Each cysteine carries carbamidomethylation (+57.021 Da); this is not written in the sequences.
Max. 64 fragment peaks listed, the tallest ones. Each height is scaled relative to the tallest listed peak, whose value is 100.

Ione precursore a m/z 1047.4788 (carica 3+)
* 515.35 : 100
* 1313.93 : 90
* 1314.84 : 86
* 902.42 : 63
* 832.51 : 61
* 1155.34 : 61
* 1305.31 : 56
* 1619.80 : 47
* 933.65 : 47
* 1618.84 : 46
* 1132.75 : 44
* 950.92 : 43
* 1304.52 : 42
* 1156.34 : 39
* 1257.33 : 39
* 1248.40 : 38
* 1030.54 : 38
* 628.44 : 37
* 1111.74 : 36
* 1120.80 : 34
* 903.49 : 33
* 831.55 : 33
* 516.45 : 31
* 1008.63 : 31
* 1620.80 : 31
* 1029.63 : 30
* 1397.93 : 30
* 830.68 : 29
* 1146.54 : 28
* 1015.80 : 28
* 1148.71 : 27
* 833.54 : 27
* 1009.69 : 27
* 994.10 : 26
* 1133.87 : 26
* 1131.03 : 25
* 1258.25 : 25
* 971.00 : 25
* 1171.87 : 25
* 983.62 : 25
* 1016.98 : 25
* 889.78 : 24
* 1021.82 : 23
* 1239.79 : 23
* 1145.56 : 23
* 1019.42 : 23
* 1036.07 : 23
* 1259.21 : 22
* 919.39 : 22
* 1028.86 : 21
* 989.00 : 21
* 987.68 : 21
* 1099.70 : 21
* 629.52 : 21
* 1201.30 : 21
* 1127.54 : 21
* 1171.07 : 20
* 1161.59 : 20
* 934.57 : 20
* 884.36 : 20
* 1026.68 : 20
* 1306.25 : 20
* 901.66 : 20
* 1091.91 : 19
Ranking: {"TTDELDQVDQNEMVSASESQTGFLPAAEK": "fairly confident, 90%"}
Modifications: none; Formula: C130H206N34O54S; Monoisotopic mass: 3139.4139 Da; Mass error: +0.2 ppm; Bond coverage: 9 of 28; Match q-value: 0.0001; From protein: High affinity cationic amino acid transporter 1 (Slc7a1, P30823); Location: 441-469; Protein's organism: Rattus norvegicus; Neutral mass: 3139.415 Da; Order taken from the database: T1-V8, D9-Q10, N11-V14, S15-E18, S19-Q20, G22-F23, P25-A26, A27-K29
Identified fragments:
* 515.35 : 100 <y5>
* 1313.93 : 90 <b24++>
* 1314.84 : 86 <none>
* 902.42 : 63 <b8>
* 832.51 : 61 <y8>
* 1155.34 : 61 <b21++>
* 1305.31 : 56 <none>
* 1619.80 : 47 <b14 13C>
* 933.65 : 47 <y9>
* 1618.84 : 46 <b14>
* 1132.75 : 44 <none>
* 950.92 : 43 <none>
* 1304.52 : 42 <none>
* 1156.34 : 39 <none>
* 1257.33 : 39 <b23++>
* 1248.40 : 38 <none>
* 1030.54 : 38 <none>
* 628.44 : 37 <y6>
* 1111.74 : 36 <none>
* 1120.80 : 34 <none>
* 903.49 : 33 <b8 13C>
* 831.55 : 33 <none>
* 516.45 : 31 <y5 13C>
* 1008.63 : 31 <none>
* 1620.80 : 31 <none>
* 1029.63 : 30 <none>
* 1397.93 : 30 <b26++>
* 830.68 : 29 <none>
* 1146.54 : 28 <none>
* 1015.80 : 28 <none>
* 1148.71 : 27 <y11>
* 833.54 : 27 <y8 13C>
* 1009.69 : 27 <none>
* 994.10 : 26 <none>
* 1133.87 : 26 <none>
* 1131.03 : 25 <none>
* 1258.25 : 25 <none>
* 971.00 : 25 <none>
* 1171.87 : 25 <none>
* 983.62 : 25 <none>
* 1016.98 : 25 <none>
* 889.78 : 24 <none>
* 1021.82 : 23 <none>
* 1239.79 : 23 <none>
* 1145.56 : 23 <b10>
* 1019.42 : 23 <none>
* 1036.07 : 23 <none>
* 1259.21 : 22 <none>
* 919.39 : 22 <none>
* 1028.86 : 21 <none>
* 989.00 : 21 <none>
* 987.68 : 21 <none>
* 1099.70 : 21 <none>
* 629.52 : 21 <none>
* 1201.30 : 21 <none>
* 1127.54 : 21 <b10-H2O>
* 1171.07 : 20 <none>
* 1161.59 : 20 <none>
* 934.57 : 20 <y9 13C>
* 884.36 : 20 <none>
* 1026.68 : 20 <none>
* 1306.25 : 20 <none>
* 901.66 : 20 <none>
* 1091.91 : 19 <none>

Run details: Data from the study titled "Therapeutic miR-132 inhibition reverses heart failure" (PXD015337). This one is from Rattus norvegicus. Conditions of this sample: material: neonatal rat cardiomyocytes, membrane protein fraction. Enzymatic digestion was performed using trypsin. What were the spectra measured on? Orbitrap Fusion Lumos. Fragment m/z values are accurate only to about 0.5.